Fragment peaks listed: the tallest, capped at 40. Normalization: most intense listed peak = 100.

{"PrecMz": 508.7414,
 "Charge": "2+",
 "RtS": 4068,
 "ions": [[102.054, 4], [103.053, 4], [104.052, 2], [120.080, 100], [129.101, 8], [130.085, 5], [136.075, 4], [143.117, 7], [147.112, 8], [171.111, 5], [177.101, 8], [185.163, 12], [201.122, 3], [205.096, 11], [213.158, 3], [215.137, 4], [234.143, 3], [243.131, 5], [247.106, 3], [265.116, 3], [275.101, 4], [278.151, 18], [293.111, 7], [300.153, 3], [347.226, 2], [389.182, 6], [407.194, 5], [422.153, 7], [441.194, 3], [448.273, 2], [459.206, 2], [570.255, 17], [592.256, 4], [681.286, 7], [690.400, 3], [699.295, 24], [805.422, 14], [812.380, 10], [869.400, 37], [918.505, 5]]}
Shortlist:
  FGIEYEMK: 0.99
Mods: none
Monoisotopic mass: 1015.4685 Da
Mass error: -0.2 ppm
Bond coverage: 7 of 7
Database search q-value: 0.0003
Source protein: N5-carboxyaminoimidazole ribonucleotide mutase (purE, A0ABX6J5P3)
Residues whose order the peaks leave open: none
Peaks accounted for:
m/z 102.054: imm E
m/z 104.052: imm M
m/z 120.080: imm F
m/z 129.101: y1-H2O
m/z 130.085: y1-NH3
m/z 136.075: imm Y
m/z 143.117: internal GI-CO
m/z 147.112: y1
m/z 171.111: internal GI
m/z 177.101: a2
m/z 205.096: b2
m/z 215.137: internal IE-CO
m/z 243.131: internal IE
m/z 265.116: internal EY-CO
m/z 275.101: internal EY-H2O
m/z 278.151: y2
m/z 293.111: internal EY
m/z 300.153: internal GIE
m/z 389.182: y3-H2O
m/z 407.194: y3
m/z 422.153: internal EYE
m/z 570.255: y4
m/z 681.286: y5-H2O
m/z 699.295: y5
m/z 812.380: y6
m/z 869.400: y7

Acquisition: Sample source (organism): Blautia producta ATCC 27340 = DSM 2950. Conditions of this sample: strain: DSM 2950; genome: CP039126; material: cells; time: exponential phase; medium: YCFA; extract: low-molecular-weight fraction, basic depletion (ACN/TEAB). Proteolysis was carried out with trypsin. Fragmentation method: HCD.